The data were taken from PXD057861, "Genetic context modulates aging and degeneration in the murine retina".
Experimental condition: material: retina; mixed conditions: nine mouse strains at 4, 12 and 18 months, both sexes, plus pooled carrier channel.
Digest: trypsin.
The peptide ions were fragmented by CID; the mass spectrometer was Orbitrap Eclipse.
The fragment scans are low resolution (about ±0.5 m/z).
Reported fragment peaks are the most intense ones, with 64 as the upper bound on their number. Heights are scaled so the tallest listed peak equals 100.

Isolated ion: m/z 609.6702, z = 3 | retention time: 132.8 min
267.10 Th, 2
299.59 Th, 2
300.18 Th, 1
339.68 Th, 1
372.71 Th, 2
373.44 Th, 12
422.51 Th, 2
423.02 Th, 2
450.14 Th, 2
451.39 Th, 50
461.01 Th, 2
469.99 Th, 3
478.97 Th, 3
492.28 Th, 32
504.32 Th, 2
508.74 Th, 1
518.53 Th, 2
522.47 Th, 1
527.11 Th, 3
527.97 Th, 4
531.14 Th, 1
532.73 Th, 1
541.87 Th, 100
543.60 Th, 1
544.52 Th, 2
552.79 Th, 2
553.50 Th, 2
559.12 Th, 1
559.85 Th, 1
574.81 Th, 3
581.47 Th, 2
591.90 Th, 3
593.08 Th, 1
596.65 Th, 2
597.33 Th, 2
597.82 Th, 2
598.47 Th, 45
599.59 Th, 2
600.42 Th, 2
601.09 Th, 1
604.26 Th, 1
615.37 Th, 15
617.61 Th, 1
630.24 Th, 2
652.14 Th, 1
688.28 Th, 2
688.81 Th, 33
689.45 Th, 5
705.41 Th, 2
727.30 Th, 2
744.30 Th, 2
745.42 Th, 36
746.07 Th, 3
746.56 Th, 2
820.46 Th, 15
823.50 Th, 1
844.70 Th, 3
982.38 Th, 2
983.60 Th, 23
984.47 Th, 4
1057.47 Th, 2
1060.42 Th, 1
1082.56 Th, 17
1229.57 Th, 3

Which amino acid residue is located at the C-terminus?
That is lysine (K).

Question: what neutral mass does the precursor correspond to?
1825.989 Da, from (m/z − 1.00728) × 3.

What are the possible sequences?
- (+304.21)-DVWDYVFFK(+304.21) (prob. 0.99)

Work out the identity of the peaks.
451.39 -> y1 | 598.47 -> y2 | 745.42 -> y3 | 373.44 -> y3(2+) | 844.70 -> y4 | 423.02 -> y4(2+) | 820.46 -> b4 | 983.60 -> b5 | 492.28 -> b5(2+) | 1082.56 -> b6 | 541.87 -> b6(2+) | 1229.57 -> b7 | 615.37 -> b7(2+) | 688.81 -> b8(2+) | 581.47 -> y2-NH3 | 599.59 -> y2 M+1 | 984.47 -> b5 M+1

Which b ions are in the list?
b4, b5, b6, b7 and b8.